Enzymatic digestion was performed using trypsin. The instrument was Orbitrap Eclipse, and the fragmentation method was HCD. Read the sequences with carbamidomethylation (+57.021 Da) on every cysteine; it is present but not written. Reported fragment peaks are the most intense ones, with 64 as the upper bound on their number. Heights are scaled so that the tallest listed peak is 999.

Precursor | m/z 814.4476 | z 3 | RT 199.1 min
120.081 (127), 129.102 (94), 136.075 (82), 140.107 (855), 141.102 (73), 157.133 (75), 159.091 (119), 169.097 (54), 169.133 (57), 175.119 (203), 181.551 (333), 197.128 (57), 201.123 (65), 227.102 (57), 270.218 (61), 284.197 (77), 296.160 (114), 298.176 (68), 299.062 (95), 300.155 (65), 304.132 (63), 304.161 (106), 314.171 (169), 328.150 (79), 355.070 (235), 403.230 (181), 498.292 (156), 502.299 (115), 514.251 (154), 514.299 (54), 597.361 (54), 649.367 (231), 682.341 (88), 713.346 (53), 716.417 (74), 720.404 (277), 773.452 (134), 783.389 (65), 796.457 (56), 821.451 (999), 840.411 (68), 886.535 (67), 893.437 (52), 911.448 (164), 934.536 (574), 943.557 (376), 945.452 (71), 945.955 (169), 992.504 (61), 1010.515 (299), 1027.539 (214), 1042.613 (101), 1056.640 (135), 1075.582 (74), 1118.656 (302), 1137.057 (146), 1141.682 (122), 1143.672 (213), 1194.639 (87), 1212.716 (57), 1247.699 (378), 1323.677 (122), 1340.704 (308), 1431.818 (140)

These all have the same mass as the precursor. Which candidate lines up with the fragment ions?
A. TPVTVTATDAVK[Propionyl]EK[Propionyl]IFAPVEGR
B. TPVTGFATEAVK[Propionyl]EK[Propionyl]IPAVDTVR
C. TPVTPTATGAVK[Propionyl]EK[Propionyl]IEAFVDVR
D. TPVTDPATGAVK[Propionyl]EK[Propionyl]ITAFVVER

Option D.

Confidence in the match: 90%
Peak assignments: 821.451 [y7], 934.536 [y8], 1247.699 [y10], 1118.656 [y9], 1010.515 [b11], 720.404 [y6], 649.367 [y5], 175.119 [y1], 403.230 [y3], 314.171 [K[Propionyl]E internal], 911.448 [b10], 498.292 [K[Propionyl]EK[Propionyl] internal], 514.251 [b5], 1431.818 [y11], 120.081 [imm. F], 1323.677 [b13], 502.299 [y4], 296.160 [K[Propionyl]E-H2O internal], 304.161 [y2], 682.341 [b7], 1194.639 [b12], 284.197 [VK[Propionyl] internal], 716.417 [y11^2], 141.102 [PA-CO internal], 298.176 [b3], 840.411 [b9], 783.389 [b8], 201.123 [VT internal], 992.504 [b11-H2O], 169.133 [PV-CO internal], 197.128 [PV internal], 169.097 [PA internal], 597.361 [VK[Propionyl]EK[Propionyl] internal], 893.437 [b10-H2O]